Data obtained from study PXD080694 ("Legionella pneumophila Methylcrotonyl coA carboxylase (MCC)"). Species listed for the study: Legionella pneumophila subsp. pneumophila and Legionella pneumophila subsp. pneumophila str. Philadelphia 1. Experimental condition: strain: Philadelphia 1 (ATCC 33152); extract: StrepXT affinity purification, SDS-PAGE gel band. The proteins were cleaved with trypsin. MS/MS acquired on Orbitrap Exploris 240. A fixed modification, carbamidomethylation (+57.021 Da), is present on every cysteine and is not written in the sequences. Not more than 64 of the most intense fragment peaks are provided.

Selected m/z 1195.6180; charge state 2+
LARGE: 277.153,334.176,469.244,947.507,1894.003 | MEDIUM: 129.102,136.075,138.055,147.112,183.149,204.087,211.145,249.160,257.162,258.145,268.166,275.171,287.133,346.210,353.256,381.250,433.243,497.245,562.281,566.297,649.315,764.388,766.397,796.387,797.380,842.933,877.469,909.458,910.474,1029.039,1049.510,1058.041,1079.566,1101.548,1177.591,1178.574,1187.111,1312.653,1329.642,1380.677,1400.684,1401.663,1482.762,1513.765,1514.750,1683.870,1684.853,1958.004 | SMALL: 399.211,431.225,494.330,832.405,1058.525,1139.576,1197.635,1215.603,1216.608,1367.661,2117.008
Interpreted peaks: no ion series assigned
Best hit: unassigned